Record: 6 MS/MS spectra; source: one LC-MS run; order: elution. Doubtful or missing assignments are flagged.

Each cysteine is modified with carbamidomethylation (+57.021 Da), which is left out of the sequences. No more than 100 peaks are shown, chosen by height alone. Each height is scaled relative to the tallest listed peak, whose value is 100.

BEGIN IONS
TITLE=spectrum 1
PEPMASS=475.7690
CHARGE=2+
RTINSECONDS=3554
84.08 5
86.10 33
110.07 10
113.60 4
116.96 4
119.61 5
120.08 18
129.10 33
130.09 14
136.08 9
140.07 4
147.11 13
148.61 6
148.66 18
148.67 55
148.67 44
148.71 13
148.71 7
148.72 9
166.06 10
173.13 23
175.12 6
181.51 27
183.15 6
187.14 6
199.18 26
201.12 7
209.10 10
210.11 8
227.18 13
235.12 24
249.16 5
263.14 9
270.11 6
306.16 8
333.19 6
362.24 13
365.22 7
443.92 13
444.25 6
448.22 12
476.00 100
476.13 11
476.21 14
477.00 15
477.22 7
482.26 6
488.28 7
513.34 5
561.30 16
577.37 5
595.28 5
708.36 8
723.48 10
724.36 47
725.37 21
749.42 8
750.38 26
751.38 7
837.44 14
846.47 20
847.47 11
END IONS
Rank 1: ILYLDSAR (firm, 99%)
Theoretical neutral mass: 949.5233 Da
Precursor error: +0.2 ppm
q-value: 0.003
Marked peaks: y6 (724.36), imm. L/I (86.10), a2 (199.18), y6 isotope (725.37), y5 (561.30), y7 (837.44), a3 (362.24), b2 (227.18), y4 (448.22), imm. Y (136.08), y3 (333.19), y1 (175.12)

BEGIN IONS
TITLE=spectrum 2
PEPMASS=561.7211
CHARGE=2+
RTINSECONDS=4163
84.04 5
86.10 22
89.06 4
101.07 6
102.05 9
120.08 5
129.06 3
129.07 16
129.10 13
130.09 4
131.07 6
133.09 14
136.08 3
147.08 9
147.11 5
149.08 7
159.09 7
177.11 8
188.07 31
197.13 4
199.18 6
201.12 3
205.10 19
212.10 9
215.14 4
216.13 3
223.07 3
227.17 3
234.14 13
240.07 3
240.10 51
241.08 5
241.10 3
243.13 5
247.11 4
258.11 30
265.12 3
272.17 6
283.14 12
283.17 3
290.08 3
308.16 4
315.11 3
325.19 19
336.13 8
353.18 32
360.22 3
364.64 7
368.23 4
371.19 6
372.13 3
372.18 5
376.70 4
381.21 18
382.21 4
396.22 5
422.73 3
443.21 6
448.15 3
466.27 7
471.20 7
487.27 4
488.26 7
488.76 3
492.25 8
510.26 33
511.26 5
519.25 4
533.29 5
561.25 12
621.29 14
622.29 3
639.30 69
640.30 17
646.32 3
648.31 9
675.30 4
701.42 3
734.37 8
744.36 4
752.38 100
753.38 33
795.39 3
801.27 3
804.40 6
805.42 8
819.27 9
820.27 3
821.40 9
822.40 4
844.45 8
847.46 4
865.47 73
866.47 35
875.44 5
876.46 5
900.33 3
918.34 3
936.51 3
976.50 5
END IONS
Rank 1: CESAPGCGVW (tentative, 45%)
Marked peaks: y1 (205.10), b8 (819.27), imm. E (102.05), imm. W (159.09), imm. E-H2O (84.04), y6 (675.30), b9-H2O (900.33), b8-H2O (801.27), b4 (448.15), b9 (918.34), b8 isotope (820.27), b2 (290.08)

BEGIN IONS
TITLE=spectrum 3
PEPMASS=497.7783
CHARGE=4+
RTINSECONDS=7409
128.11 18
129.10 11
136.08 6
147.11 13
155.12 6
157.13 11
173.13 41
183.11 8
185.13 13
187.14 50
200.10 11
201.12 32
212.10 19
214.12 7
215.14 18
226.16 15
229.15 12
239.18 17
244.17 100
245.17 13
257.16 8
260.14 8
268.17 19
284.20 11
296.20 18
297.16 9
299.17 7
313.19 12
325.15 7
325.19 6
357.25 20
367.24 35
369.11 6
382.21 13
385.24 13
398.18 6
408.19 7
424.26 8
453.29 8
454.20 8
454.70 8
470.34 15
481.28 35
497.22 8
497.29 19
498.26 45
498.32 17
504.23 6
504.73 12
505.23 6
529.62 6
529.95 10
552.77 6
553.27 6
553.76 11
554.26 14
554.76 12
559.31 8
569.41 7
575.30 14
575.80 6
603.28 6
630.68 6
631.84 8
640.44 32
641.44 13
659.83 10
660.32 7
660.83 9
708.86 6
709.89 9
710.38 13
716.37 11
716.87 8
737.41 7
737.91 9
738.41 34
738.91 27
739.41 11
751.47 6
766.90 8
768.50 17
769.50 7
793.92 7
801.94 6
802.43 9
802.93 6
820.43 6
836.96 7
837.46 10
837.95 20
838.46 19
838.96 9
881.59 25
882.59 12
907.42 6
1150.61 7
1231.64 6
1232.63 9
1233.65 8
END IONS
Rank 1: AVVVSPKEENKAAEPPPPK with an M+1 precursor (speculative, 30%); or LALCGLASLVQVFCVIPK (speculative, 15%)
Marked peaks (best match): y2 (244.17), y5++ (268.17), y2-H2O (226.16), y2 isotope (245.17), y1 (147.11), y1-H2O (129.10), b15-NH3++ (766.90)

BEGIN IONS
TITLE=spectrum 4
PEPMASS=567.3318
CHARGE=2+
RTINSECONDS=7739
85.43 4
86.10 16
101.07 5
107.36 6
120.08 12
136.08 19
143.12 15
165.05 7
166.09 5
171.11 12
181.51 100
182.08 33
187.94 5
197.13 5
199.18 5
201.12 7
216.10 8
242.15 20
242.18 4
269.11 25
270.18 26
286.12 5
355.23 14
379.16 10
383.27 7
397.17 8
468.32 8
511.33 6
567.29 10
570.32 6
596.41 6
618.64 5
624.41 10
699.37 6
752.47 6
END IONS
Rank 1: GLVLQLIQSY (firm, 99%)
Theoretical neutral mass: 1132.6492 Da
Precursor error: -0.1 ppm
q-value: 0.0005
Marked peaks: y1 (182.08), b3 (270.18), y2 (269.11), LQ internal (242.15), imm. Y (136.08), imm. L/I (86.10), a2 (143.12), LQL internal (355.23), b2 (171.11), b6 (624.41), y3-H2O (379.16), y3 (397.17), LQLI internal (468.32), QS internal (216.10), b4 (383.27), b5 (511.33), imm. Q (101.07), a3 (242.18)

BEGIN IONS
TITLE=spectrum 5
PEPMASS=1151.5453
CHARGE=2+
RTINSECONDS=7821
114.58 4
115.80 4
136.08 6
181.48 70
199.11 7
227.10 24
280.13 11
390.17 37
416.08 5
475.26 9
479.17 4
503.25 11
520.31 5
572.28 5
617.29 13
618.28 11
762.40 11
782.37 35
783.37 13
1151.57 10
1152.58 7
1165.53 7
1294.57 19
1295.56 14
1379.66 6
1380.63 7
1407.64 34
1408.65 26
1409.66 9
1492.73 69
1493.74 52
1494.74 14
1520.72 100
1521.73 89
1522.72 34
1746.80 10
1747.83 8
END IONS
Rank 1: RVFIMDNCEELIPEYLNF (good, 90%)
Theoretical neutral mass: 2301.0810 Da
Precursor error: -2.1 ppm
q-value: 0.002
Marked peaks: b12 (1520.72), b12 isotope (1521.73), a12 (1492.73), a12 isotope (1493.74), PEY internal (390.17), y6 (782.37), b12 2nd isotope (1522.72), b11 (1407.64), b11 isotope (1408.65), PE internal (227.10), b10 (1294.57), b10 isotope (1295.56), a12 2nd isotope (1494.74), y6 isotope (783.37), PEYLN internal (617.29), y2 (280.13), IPEY internal (503.25), b6 (762.40), b14 (1746.80), b11 2nd isotope (1409.66), b9 (1165.53), PE-CO internal (199.11), imm. Y (136.08)

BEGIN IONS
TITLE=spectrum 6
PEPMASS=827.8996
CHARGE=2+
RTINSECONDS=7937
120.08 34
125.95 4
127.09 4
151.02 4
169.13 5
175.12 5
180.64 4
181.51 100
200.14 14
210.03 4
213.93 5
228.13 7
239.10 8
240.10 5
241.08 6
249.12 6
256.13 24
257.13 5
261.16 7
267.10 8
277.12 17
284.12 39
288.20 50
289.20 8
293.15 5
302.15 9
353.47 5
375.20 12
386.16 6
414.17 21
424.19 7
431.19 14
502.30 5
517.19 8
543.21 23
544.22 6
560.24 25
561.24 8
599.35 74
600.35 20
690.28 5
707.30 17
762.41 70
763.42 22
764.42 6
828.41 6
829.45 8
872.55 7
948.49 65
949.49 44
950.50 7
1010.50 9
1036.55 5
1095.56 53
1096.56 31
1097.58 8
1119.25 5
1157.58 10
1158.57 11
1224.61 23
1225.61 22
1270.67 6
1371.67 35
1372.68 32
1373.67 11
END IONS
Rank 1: [+26.0157]-QEFEFWYPVDLR (fair, 75%)
Marked peaks: y5 (599.35), y6 (762.41), y7 (948.49), y8 (1095.56), y2 (288.20), y7 isotope (949.49), b2 (284.12), y10 (1371.67), imm. F (120.08), y10 isotope (1372.68), y8 isotope (1096.56), b4 (560.24), a2 (256.13), b4-NH3 (543.21), y9 (1224.61), y6 isotope (763.42), y9 isotope (1225.61), b3-NH3 (414.17), y5 isotope (600.35), b5 (707.30), EF internal (277.12), b3 (431.19), y2 isotope (289.20), b4 isotope (561.24), b2-NH3 (267.10), y7 2nd isotope (950.50), FEF internal (424.19), EF-CO internal (249.12), b4-NH3 isotope (544.22), y6 2nd isotope (764.42), y4 (502.30), b5-NH3 (690.28), a2 isotope (257.13), y1 (175.12), a1 (127.09)

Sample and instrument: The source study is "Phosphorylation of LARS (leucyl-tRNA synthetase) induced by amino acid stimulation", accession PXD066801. Taxon: Homo sapiens. Experimental condition: strain: HEK293T; material: cells; genotype: overexpression of FLAG-tagged LARS; extract: anti-FLAG affinity purification, in-gel digest of LARS band. Digested with trypsin. The peptides were measured on Orbitrap Eclipse.